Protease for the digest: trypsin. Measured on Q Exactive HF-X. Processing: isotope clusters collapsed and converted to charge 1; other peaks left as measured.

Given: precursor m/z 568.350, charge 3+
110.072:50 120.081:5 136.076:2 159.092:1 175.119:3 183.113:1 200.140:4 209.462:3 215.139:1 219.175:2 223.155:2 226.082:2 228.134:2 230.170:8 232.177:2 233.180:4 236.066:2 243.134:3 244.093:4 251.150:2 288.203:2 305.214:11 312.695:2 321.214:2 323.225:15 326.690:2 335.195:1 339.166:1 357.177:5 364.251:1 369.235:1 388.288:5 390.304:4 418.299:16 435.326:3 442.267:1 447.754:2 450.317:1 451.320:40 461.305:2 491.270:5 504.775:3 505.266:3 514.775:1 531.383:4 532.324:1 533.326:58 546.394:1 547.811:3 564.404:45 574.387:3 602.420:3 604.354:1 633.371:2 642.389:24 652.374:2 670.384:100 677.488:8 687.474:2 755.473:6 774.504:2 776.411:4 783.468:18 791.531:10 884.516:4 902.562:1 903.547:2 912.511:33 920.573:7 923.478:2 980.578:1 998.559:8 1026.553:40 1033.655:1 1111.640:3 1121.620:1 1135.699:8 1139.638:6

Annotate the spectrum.
y1 +K[TMTpro] 451.320 | y2 +L 564.404 | y3 +I 677.488 | y4 +N 791.531 | y5 +E 920.573 | y6 +L 1033.655 | b1 +[TMTpro]-L 418.299 | b2 +D 533.326 | b3 +H 670.384 | b4 +L 783.468 | b5 +E 912.511 | b6 +N 1026.553 | b7 +I 1139.638 | y2-H2O 546.394 | y4-NH3 774.504 | y5-H2O 902.562 | y5-NH3 903.547 | b3-H2O 652.374 | b3-H2O++ 326.690 | b5-H2O++ 447.754 | b6-H2O++ 504.775 | b6-NH3++ 505.266 | b7-H2O 1121.620 | a1 390.304 | a3 642.389 | a4 755.473 | a5 884.516 | a6 998.559 | a7 1111.640 | int. NI-CO 200.140 | int. LE-CO 215.139 | int. HL-CO 223.155 | int. EN-H2O 226.082 | int. NI 228.134 | int. LE 243.134 | int. EN 244.093 | int. HL 251.150 | int. LEN-H2O 339.166 | int. LEN 357.177 | Imm-H 110.072 | intact tag 305.214

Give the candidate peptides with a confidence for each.
- [TMTpro]-LDHLENILK[TMTpro], 0.99

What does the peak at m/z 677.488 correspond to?
m/z 677.488 is due to y3, that is, the last 3 residues (ILK), charge 1+.

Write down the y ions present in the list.
y1, y2, y3, y4, y5 and y6.